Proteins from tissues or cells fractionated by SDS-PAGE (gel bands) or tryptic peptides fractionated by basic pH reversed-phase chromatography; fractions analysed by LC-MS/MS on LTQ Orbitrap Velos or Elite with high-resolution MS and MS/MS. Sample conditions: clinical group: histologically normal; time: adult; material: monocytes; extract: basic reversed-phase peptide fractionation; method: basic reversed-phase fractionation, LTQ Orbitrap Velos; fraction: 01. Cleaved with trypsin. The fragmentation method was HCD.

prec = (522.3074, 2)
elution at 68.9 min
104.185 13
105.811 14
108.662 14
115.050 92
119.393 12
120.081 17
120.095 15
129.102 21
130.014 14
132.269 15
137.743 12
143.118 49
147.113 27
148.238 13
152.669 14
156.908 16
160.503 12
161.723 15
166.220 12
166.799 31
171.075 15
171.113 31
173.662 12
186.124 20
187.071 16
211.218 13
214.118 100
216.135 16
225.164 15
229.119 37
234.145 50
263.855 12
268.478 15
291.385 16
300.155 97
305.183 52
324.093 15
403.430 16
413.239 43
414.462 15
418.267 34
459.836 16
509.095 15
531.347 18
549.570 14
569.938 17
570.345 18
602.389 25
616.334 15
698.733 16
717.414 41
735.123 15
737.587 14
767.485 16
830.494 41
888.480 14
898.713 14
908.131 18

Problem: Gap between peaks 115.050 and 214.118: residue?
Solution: With a residue mass of 99.068, valine (V) matches the gap of 99.068.

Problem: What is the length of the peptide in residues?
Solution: 10 residues.

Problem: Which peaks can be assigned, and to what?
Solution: 214.118 b2, 300.155 int. LDA, 115.050 b1, 305.183 y3, 234.145 y2, 413.239 int. LDAL, 717.414 y7, 830.494 y8, 418.267 y4, 147.113 y1, 602.389 y6, 129.102 y1-H2O, 186.124 a2, 531.347 y5, 216.135 y2-H2O

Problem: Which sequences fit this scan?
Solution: [+43.0058]-AVLDALLASK 99%

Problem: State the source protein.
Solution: Microtubule-associated protein 1S (MAP1S, Q66K74), residues 991 to 1000.